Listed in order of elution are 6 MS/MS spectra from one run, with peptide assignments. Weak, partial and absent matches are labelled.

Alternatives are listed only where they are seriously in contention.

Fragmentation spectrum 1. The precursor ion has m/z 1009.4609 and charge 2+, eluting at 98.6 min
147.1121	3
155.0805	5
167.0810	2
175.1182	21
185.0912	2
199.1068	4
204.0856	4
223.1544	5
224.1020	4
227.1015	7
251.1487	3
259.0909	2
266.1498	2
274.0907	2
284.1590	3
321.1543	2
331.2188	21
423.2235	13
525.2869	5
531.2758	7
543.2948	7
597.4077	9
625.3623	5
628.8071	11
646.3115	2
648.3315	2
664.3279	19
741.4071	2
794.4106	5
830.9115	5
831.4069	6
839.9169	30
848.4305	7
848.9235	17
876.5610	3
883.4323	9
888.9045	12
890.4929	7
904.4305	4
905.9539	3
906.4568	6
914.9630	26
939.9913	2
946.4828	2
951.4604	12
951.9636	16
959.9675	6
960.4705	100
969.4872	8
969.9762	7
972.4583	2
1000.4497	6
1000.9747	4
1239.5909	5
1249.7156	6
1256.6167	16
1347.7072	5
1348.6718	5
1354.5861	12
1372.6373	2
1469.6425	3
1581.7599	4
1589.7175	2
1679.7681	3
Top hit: GPSPPLN(deam)GNILS(ph)C(cam)SPDRR (90%)
Mods: deamidation on N7, phosphorylation on S12 and carbamidomethylation on C13
Identified fragments: 960.4705 [precursor-H3PO4^2] | 839.9169 [y15-H3PO4^2] | 175.1182 [y1] | 331.2188 [y2] | 664.3279 [b7] | 1256.6167 [y11-H3PO4] | 423.2235 [internal PPLN(deam)] | 888.9045 [y15^2] | 1354.5861 [y11] | 628.8071 [y11-H3PO4^2] | 883.4323 [y16-H3PO4^2] | 543.2948 [y4] | 1000.4497 [precursor-H2O^2] | 525.2869 [y4-H2O] | 155.0805 [b2] | 224.1020 [b3-H2O] | 1581.7599 [y14-H3PO4] | 972.4583 [y8-H3PO4] | 167.0810 [internal PS-H2O] | 646.3115 [b7-H2O] | 321.1543 [b4-H2O] | 185.0912 [internal PS] | 1589.7175 [b16-H3PO4]

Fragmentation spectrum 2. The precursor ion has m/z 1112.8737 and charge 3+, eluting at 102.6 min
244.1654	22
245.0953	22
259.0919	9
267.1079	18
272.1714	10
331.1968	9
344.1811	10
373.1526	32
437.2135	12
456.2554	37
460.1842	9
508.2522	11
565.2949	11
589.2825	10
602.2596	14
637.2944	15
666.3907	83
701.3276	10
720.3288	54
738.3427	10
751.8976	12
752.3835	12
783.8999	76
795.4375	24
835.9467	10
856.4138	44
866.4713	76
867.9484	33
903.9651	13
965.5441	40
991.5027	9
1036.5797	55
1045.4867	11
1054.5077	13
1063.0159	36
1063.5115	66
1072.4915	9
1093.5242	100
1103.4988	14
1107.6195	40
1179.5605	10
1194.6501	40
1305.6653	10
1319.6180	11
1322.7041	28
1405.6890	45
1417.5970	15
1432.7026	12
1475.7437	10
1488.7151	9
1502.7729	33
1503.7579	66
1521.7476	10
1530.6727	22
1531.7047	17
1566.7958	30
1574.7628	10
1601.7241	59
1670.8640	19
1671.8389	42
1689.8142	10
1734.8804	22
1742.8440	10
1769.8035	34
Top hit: LAGAEEERPGT(ph)PELAPAPM(ox)QSAAVAEPLPSPR picked at isotope +1 (65%) or LAGAEEERPGT(ph)PELAPAP(ox)MQSAAVAEPLPSPR picked at isotope +1 (35%)
From protein: SH3 and multiple ankyrin repeat domains protein 3 (SHANK3, F7G443)
Position in protein: 1223-1254
Organism: Macaca mulatta
Identified fragments, taking the likeliest candidate: 1093.5242 [b11-H3PO4] | 666.3907 [y6] | 783.8999 [y15^2] | 866.4713 [y8] | 1503.7579 [b15-H3PO4] | 1601.7241 [b15] | 1036.5797 [y10] | 856.4138 [b8] | 1671.8389 [b17-H3PO4] | 1107.6195 [y11] | 1194.6501 [y12] | 965.5441 [y9] | 456.2554 [y4] | 1769.8035 [b17] | 867.9484 [y17^2] | 373.1526 [internal PM(ox)Q] | 1566.7958 [y15] | 1322.7041 [y13] | 795.4375 [y7] | 245.0953 [internal PM(ox)] | 1530.6727 [b14] | 1734.8804 [y17] | 1417.5970 [b13] | 602.2596 [internal PM(ox)QSAA] | 752.3835 [b15-H3PO4^2] | 751.8976 [y15-CH4SO^2] | 1432.7026 [b14-H3PO4] | 1319.6180 [b13-H3PO4] | 272.1714 [y2] | 1305.6653 [y13-NH3] | 835.9467 [y17-CH4SO^2] | 259.0919 [internal EE] | 460.1842 [internal PM(ox)QS]

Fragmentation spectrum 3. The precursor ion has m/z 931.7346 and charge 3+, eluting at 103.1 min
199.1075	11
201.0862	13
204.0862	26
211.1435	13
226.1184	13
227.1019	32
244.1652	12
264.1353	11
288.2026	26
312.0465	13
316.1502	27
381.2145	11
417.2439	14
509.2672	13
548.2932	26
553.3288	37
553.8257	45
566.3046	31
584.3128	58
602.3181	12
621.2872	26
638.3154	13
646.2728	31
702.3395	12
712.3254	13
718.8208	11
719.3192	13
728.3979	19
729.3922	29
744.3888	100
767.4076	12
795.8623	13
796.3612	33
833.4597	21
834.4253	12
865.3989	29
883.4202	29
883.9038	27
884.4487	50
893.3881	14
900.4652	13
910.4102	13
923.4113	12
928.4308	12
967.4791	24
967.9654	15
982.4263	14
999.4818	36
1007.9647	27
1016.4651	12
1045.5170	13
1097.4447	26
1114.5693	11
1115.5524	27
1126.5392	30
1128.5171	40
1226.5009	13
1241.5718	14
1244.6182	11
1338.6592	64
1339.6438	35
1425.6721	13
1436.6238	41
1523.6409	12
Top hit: ERSKT(ph)PPSNLS(ph)PIEDAS(ph)PTEELR (35%) or ERSKTPPS(ph)NLS(ph)PIEDAS(ph)PTEELR (25%) or ERS(ph)KTPPSNLS(ph)PIEDAS(ph)PTEELR (20%)
Identified fragments, taking the likeliest candidate: 744.3888 [y6] | 1338.6592 [y12-H3PO4] | 584.3128 [b5-H3PO4] | 884.4487 [y8-H3PO4] | 1436.6238 [y12] | 1128.5171 [y10-H3PO4] | 999.4818 [y9-H3PO4] | 1097.4447 [y9] | 288.2026 [y2] | 982.4263 [y8] | 893.3881 [y7-H2O] | 417.2439 [y3] | 1226.5009 [y10] | 719.3192 [y12^2 iso1] | 910.4102 [y16-H3PO4^2] | 718.8208 [y12^2]

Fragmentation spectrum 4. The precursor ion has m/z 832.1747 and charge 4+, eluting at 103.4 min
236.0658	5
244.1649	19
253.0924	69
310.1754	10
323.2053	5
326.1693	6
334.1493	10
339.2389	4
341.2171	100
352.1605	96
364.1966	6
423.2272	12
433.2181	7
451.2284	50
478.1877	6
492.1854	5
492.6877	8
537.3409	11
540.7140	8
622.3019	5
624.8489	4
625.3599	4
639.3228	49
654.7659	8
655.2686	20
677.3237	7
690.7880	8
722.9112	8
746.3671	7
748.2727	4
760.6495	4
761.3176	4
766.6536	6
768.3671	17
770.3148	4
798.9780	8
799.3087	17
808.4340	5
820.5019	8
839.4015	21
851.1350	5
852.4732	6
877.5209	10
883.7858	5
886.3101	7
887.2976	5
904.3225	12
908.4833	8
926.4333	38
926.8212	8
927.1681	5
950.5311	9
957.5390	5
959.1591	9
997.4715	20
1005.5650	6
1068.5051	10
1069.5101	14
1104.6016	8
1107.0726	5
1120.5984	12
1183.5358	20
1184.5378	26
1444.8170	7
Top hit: DHVVPEPLKN(deam)ES(ph)PVTSAPVKDQGPSVPVPPK (55%) or DHVVPEPLKNES(ph)PVTSAPVKDQGPSVPVPPK picked at isotope +1 (30%)
Identified fragments, taking the likeliest candidate: 341.2171 [y3] | 352.1605 [b3] | 253.0924 [b2] | 451.2284 [b4] | 244.1649 [y2] | 1120.5984 [y11] | 537.3409 [y5] | 877.5209 [y9] | 334.1493 [b3-H2O] | 950.5311 [y19^2] | 959.1591 [y27^3] | 722.9112 [y14^2] | 820.5019 [y8] | 1444.8170 [y14] | 433.2181 [b4-H2O] | 677.3237 [b6] | 1005.5650 [y10] | 852.4732 [y17^2] | 326.1693 [internal VPE] | 323.2053 [y3-H2O] | 883.7858 [y25^3] | 1107.0726 [y22-H3PO4^2] | 339.2389 [internal PLK] | 624.8489 [y12^2]

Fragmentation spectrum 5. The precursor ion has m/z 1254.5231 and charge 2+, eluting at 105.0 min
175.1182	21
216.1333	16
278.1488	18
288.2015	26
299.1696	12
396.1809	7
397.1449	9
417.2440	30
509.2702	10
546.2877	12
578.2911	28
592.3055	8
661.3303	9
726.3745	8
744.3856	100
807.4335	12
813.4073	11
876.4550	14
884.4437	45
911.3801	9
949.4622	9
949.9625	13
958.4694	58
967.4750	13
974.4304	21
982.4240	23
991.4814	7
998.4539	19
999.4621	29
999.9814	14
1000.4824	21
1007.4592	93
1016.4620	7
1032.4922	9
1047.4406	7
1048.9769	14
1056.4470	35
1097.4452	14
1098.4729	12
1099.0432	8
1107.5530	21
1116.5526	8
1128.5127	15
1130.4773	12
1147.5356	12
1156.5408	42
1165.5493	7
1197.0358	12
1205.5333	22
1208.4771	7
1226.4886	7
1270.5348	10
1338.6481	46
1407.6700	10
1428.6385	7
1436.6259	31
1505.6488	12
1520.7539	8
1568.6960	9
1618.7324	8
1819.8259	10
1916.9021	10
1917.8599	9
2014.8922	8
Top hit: SKT(ph)PPSNLS(ph)PIEDAS(ph)PTEELR (90%) or S(ph)KTPPSNLS(ph)PIEDAS(ph)PTEELR (5%)
Mods: phosphorylation on T3, phosphorylation on S9 and phosphorylation on S15
Identified fragments, taking the likeliest candidate: 744.3856 [y6] | 1007.4592 [y18-H3PO4^2] | 1338.6481 [y12-H3PO4] | 884.4437 [y8-H3PO4] | 1056.4470 [y18^2] | 1436.6259 [y12] | 417.2440 [y3] | 999.4621 [y9-H3PO4] | 288.2015 [y2] | 982.4240 [y8] | 1205.5333 [precursor-H3PO4^2] | 175.1182 [y1] | 974.4304 [b9-H3PO4] | 216.1333 [b2] | 1128.5127 [y10-H3PO4] | 1097.4452 [y9] | 1505.6488 [y13-H3PO4] | 807.4335 [b8-H3PO4] | 546.2877 [y4] | 299.1696 [b3-H3PO4] | 813.4073 [y7-H3PO4] | 509.2702 [internal PPSNL] | 397.1449 [b3] | 911.3801 [y7] | 1618.7324 [y14-H3PO4] | 726.3745 [y6-H2O] | 1226.4886 [y10] | 1428.6385 [b13-H3PO4] | 1208.4771 [y10-H2O] | 1047.4406 [y18-H2O^2]

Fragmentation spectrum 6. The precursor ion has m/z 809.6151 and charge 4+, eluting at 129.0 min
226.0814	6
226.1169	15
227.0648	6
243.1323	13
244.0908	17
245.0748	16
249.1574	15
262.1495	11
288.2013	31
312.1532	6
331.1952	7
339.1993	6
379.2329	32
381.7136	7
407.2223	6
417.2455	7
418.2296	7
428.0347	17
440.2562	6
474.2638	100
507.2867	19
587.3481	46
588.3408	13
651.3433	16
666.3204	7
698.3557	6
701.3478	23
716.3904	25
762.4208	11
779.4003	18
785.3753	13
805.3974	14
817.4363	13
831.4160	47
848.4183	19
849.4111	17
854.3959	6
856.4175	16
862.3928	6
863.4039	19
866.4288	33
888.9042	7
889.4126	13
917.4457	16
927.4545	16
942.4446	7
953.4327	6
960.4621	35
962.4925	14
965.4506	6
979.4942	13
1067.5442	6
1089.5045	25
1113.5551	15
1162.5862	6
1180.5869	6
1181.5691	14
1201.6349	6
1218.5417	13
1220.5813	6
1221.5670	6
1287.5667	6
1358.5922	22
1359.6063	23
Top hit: IAESHLQSISNLNENQAS(ph)EEEDELGELR picked at isotope +1 (95%)
Mods: phosphorylation on S18
Identified fragments: 474.2638 [y4] | 831.4160 [y7] | 587.3481 [y5] | 960.4621 [y8] | 866.4288 [b8] | 288.2013 [y2] | 1089.5045 [y9] | 716.3904 [y6] | 1359.6063 [y12-H3PO4 iso1] | 1358.5922 [y12-H3PO4] | 848.4183 [b8-H2O] | 779.4003 [b7] | 849.4111 [b8-NH3] | 244.0908 [internal NE] | 245.0748 [internal ED] | 651.3433 [b6] | 962.4925 [b9-NH3] | 1218.5417 [y10] | 243.1323 [internal EL] | 417.2455 [y3] | 942.4446 [y8-H2O] | 1287.5667 [y11-H3PO4] | 227.0648 [internal ED-H2O] | 226.0814 [internal NE-H2O] | 1162.5862 [b11-H2O] | 1180.5869 [b11]

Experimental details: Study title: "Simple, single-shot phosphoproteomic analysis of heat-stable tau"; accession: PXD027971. Species listed for the study: Macaca mulatta and Rattus norvegicus. Protease: trypsin. MS used: Q Exactive.